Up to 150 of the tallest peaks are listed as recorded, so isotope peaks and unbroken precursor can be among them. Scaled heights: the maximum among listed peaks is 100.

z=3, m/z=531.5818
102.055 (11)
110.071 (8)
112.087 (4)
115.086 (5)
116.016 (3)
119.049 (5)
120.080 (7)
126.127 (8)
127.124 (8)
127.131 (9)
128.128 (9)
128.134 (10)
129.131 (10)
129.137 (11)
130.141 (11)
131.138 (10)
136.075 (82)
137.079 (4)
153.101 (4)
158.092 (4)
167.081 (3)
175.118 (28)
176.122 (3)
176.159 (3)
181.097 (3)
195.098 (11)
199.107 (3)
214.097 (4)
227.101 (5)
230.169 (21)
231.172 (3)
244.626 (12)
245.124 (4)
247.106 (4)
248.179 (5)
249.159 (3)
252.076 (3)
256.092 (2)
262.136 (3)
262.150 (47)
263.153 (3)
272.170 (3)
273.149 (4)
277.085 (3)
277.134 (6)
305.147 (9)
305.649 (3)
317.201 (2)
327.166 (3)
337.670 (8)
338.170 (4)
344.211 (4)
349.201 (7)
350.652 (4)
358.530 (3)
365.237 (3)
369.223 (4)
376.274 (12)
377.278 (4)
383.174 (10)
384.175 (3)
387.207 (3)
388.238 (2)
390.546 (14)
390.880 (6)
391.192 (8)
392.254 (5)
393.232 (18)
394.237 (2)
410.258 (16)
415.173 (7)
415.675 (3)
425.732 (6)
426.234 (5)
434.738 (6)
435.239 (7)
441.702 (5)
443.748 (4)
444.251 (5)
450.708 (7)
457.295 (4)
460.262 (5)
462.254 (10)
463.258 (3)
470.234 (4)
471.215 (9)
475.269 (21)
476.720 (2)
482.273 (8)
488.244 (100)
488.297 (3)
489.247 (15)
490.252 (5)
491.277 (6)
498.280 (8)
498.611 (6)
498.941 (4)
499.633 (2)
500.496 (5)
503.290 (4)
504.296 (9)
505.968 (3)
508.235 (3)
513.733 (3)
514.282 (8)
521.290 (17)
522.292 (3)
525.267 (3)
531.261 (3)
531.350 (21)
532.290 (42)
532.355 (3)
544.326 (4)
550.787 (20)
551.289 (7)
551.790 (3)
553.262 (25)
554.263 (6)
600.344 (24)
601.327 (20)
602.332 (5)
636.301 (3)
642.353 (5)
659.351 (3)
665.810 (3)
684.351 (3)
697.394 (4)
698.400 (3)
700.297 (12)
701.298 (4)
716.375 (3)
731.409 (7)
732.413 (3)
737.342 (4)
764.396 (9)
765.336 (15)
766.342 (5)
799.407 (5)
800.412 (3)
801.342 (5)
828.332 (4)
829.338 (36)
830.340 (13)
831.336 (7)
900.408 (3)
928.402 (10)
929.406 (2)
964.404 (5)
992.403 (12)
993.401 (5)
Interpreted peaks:
m/z 175.118: y1
m/z 262.150: y2
m/z 391.192: y3
m/z 488.244: y4
m/z 244.626: y4 2+
m/z 601.327: y5
m/z 764.396: y6
m/z 393.232: b1
m/z 553.262: b2
m/z 700.297: b3
m/z 829.338: b4
m/z 992.403: b5
m/z 158.092: y1-NH3
m/z 245.124: y2-NH3
m/z 470.234: y4-H2O
m/z 471.215: y4-NH3
m/z 636.301: b3-CH4SO
m/z 765.336: b4-CH4SO
m/z 928.402: b5-CH4SO
m/z 365.237: a1
m/z 525.267: a2
m/z 801.342: a4
m/z 964.404: a5
m/z 199.107: int PE-CO
m/z 227.101: int PE
m/z 277.085: int M(ox)E
m/z 102.055: E immonium
m/z 112.087: R-NH3 immonium
m/z 136.075: Y immonium
m/z 230.169: cleaved tag
m/z 126.127: reporter ion
m/z 127.124: reporter ion
m/z 127.131: reporter ion
m/z 128.128: reporter ion
m/z 128.134: reporter ion
m/z 129.131: reporter ion
m/z 129.137: reporter ion
m/z 130.141: reporter ion
m/z 131.138: reporter ion
m/z 137.079: Y immonium isotope
m/z 176.122: y1 isotope
m/z 231.172: cleaved tag isotope
m/z 263.153: y2 isotope
m/z 394.237: b1 isotope
m/z 489.247: y4 isotope
m/z 490.252: y4 2nd isotope
m/z 554.263: b2 isotope
m/z 602.332: y5 isotope
m/z 701.298: b3 isotope
m/z 766.342: b4-CH4SO isotope
m/z 830.340: b4 isotope
m/z 831.336: b4 2nd isotope
m/z 929.406: b5-CH4SO isotope
m/z 993.401: b5 isotope
Assignment: (tmt)-YC(cam)M(ox)EYIPESR
Probability: 0.99
Elemental formula: C66[13C]4H106N15[15N]O22S2 | Calculated mass: 1591.7214 Da | Error: +1.4 ppm | Intensity explained: 54% | Bonds covered: 9 of 9 | From protein: Histidine ammonia-lyase isoform X1 (hal, A0AC58IU14) | Protein positions: 683-692 | Species: Danio rerio | Observed mass: 1591.724 Da | Stretches of unproven order: none

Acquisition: The specimen is from Danio rerio. Conditions of this sample: material: liver; extract: IMAC phosphopeptide enrichment; tmt mix: wild type and elovl6 knockout livers. Digestion: trypsin. The spectra come from Q Exactive Plus, and fragmentation was by HCD.